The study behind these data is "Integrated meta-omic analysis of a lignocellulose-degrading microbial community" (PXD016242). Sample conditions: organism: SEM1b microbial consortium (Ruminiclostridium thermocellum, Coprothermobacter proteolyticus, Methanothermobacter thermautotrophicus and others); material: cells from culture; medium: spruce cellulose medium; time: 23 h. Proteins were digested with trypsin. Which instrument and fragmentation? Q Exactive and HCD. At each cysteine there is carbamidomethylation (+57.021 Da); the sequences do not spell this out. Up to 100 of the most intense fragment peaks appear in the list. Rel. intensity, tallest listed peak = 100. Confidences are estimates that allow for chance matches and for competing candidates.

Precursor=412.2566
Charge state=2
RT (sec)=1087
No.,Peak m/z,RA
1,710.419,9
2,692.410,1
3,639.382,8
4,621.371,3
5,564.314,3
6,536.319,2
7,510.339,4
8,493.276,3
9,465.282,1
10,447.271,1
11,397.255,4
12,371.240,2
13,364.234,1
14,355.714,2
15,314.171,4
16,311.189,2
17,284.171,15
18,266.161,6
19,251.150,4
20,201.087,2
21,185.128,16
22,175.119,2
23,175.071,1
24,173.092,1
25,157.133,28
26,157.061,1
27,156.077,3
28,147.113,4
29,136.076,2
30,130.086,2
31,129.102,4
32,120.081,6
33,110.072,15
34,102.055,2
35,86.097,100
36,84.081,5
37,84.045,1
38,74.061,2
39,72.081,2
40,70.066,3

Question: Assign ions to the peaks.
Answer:
| m/z | ion |
|---|---|
| 147.113 | y1 +K |
| 284.171 | y2 +H |
| 397.255 | y3 +L |
| 510.339 | y4 +L |
| 639.382 | y5 +E |
| 710.419 | y6 +A |
| 355.714 | y6++ |
| 185.128 | b2 +LA |
| 314.171 | b3 +E |
| 129.102 | y1-H2O |
| 130.086 | y1-NH3 |
| 266.161 | y2-H2O |
| 621.371 | y5-H2O |
| 311.189 | y5-H2O++ |
| 692.410 | y6-H2O |
| 157.133 | a2 |
| 173.092 | internal AE-CO |
| 201.087 | internal AE |
| 251.150 | internal LH |
| 364.234 | internal LLH |
| 493.276 | internal ELLH |
| 84.045 | E-H2O immonium |
| 84.081 | K-NH3 immonium |
| 86.097 | L/I immonium |
| 102.055 | E immonium |
| 110.072 | H immonium |

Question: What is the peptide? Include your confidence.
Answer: LAELLHK (confidence 0.99)

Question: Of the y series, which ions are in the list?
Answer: y1, y2, y3, y4, y5 and y6.

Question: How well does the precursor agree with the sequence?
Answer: From the calculated m/z, 412.2554, an error of +2.8 ppm follows.